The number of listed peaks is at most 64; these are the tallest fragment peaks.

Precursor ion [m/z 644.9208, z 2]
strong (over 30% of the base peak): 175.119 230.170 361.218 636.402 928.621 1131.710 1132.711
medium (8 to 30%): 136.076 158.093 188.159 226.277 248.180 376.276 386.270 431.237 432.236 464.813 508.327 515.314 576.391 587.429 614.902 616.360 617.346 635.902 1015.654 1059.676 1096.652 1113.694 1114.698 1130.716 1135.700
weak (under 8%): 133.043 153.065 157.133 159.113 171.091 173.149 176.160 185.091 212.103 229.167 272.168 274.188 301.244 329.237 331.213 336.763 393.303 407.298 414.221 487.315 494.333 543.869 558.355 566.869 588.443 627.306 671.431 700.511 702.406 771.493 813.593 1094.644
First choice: [TMT6plex]-K[TMT6plex]IIDSVR
Est. probability: 0.98
Formula: C52[13C]8H107N13[15N]2O15
Error: -0.8 ppm
Share of listed intensity explained: 45%
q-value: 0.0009
Protein's organism: Homo sapiens
Neutral mass: 1287.827 Da
Order not shown by the fragments: none
Fragment annotation: [(158.093, "y1-NH3"), (175.119, "y1"), (230.170, "cleaved tag"), (274.188, "y2"), (361.218, "y3"), (464.813, "b4²⁺"), (508.327, "b5²⁺"), (587.429, "b1"), (636.402, "p-NH3²⁺"), (700.511, "b2"), (702.406, "y6"), (813.593, "b3"), (928.621, "b4"), (1015.654, "b5")]

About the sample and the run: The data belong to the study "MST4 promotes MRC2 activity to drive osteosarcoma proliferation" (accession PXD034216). Sample organism: Homo sapiens. Conditions of this sample: strain: SaOS-2; material: osteosarcoma cells; tmt mix: MST4 overexpression and empty vector control, three replicates each. The enzyme used for digestion was trypsin. Fragmentation was carried out by HCD, with Orbitrap Fusion as the instrument.